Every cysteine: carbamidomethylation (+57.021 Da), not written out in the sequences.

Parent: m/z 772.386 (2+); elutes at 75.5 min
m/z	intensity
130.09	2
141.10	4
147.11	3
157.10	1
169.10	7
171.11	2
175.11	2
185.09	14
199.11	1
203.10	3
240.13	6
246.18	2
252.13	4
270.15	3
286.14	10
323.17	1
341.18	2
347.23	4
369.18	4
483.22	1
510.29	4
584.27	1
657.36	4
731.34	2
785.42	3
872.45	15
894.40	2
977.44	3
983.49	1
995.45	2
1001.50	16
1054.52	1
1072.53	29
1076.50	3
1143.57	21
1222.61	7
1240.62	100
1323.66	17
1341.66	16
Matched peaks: [(147.11, "y1+"), (246.18, "y2+"), (347.23, "y3+"), (510.29, "y4+"), (657.36, "y5+"), (785.42, "y6+"), (872.45, "y7+"), (1001.50, "y8+"), (1072.53, "y9+"), (1143.57, "y10+"), (1240.62, "y11+"), (1341.66, "y12+"), (203.10, "b2+"), (130.09, "y1-NH3+"), (983.49, "y8-H2O+"), (1054.52, "y9-H2O+"), (1222.61, "y11-H2O+"), (1323.66, "y12-H2O+"), (185.09, "b2-H2O+"), (286.14, "b3-H2O+"), (175.11, "a2+"), (141.10, "int. PA-CO"), (169.10, "int. PA"), (171.11, "int. TP-CO"), (199.11, "int. TP"), (240.13, "int. PAA"), (252.13, "int. TPA-H2O"), (270.15, "int. TPA"), (341.18, "int. TPAA"), (369.18, "int. PAAE"), (584.27, "int. PAAESQ")]
Peptide: TTTPAAESQFYTVK
Conf.: 0.99
Could also be: n/a
Modified residues: none
Formula: C69H106N16O24
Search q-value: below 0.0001
Observed mass: 1542.757 Da
Residues the ladder does not order: none

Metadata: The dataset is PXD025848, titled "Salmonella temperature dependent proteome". The sample originates from Salmonella enterica subsp. enterica serovar Typhimurium str. 14028S. Conditions of this sample: strain: 14028s (NCTC 12023); genotype: wild type; material: whole cell lysate; treatment: growth temperature 20 °C; medium: LB medium. The proteins underwent trypsin digestion. The mass spectrometer used for acquisition was Q Exactive.